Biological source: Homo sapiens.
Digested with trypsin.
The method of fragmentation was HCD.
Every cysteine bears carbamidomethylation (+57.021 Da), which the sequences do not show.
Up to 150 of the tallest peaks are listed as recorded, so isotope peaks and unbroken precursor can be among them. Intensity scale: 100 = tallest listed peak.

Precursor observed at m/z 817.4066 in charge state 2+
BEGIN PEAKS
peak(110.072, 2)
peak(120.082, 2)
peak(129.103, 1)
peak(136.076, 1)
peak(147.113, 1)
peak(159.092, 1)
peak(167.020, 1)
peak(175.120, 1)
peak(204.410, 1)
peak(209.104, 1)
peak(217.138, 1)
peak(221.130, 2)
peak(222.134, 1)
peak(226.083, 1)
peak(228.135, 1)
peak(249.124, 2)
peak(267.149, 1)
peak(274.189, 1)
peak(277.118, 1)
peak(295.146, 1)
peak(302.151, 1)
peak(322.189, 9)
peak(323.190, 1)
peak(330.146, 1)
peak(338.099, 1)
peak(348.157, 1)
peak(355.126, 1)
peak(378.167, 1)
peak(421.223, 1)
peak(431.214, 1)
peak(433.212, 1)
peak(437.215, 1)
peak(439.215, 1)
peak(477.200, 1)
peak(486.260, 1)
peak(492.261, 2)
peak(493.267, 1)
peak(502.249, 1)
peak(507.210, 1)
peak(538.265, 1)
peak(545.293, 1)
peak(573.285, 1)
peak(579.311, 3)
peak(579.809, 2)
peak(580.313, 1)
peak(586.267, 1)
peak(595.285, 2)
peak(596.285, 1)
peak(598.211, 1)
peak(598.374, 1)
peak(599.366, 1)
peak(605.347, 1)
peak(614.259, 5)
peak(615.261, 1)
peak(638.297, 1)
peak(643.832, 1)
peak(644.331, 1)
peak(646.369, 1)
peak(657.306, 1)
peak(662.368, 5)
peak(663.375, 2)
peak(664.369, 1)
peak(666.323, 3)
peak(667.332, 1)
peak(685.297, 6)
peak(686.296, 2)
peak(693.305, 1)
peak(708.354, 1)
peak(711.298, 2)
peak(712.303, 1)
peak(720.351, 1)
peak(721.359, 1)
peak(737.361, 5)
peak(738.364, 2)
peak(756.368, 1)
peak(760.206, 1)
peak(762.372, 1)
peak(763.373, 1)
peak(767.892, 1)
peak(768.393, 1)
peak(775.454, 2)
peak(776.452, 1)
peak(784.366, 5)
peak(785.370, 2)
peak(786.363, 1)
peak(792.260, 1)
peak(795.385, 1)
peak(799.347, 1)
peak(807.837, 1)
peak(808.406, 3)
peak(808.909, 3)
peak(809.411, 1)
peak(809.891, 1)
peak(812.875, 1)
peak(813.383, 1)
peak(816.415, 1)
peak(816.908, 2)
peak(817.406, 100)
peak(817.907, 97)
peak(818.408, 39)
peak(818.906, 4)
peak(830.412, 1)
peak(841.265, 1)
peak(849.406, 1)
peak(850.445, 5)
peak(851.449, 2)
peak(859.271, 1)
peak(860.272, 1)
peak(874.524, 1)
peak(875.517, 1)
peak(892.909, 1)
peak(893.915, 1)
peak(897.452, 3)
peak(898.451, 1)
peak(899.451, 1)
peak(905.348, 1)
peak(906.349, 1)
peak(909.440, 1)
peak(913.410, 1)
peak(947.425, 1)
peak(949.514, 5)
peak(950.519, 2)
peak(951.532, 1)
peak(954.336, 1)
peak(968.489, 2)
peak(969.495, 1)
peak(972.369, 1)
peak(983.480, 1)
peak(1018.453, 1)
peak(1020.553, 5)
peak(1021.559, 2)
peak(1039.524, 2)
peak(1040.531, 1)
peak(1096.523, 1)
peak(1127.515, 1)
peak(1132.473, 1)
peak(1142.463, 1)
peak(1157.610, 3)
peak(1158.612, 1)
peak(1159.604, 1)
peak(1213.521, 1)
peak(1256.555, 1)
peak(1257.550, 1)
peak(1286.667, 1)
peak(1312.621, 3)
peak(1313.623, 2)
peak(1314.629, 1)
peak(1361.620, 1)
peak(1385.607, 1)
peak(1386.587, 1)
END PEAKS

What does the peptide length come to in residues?
Residues: 15.

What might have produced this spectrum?
[Acetyl]-GTFEHAVLAAGTDFR
Match confidence: 99%
Also possible: none in contention

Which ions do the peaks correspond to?
110.072 imm(H), 120.082 imm(F), 175.120 y_1, 209.104 HA internal, 221.130 TF-CO internal, 222.134 TF-CO internal iso1, 249.124 TF internal, 277.118 FE internal, 322.189 y_2, 323.190 y_2 iso1, 330.146 b_3-H2O, 348.157 b_3, 378.167 TFE internal, 437.215 y_3, 477.200 b_4, 538.265 y_4, 579.311 y_11++, 579.809 y_11++ iso1, 580.313 y_11++ iso2, 586.267 a_5, 595.285 y_5, 596.285 y_5 iso1, 614.259 b_5, 615.261 b_5 iso1, 643.832 y_12++, 644.331 y_12++ iso1, 657.306 a_6, 666.323 y_6, 667.332 y_6 iso1, 685.297 b_6, 686.296 b_6 iso1, 708.354 y_13-H2O++, 737.361 y_7, 738.364 y_7 iso1, 756.368 a_7, 767.892 y_14++, 768.393 y_14++ iso1, 784.366 b_7, 785.370 b_7 iso1, 808.406 precursor-H2O++, 808.909 precursor-H2O++ iso1, 809.411 precursor-H2O++ iso2, 817.406 precursor++, 817.907 precursor++ iso1, 818.408 precursor++ iso2, 818.906 precursor++ iso3, 850.445 y_8, 851.449 y_8 iso1, 897.452 b_8, 898.451 b_8 iso1, 899.451 b_8 iso2, 949.514 y_9, 950.519 y_9 iso1, 968.489 b_9, 969.495 b_9 iso1, 1020.553 y_10, 1021.559 y_10 iso1, 1039.524 b_10, 1040.531 b_10 iso1, 1157.610 y_11, 1158.612 y_11 iso1, 1312.621 b_13, 1313.623 b_13 iso1, 1314.629 b_13 iso2

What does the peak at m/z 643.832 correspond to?
m/z 643.832 is identified as y_12++, representing the last 12 residues (EHAVLAAGTDFR), charge 2+.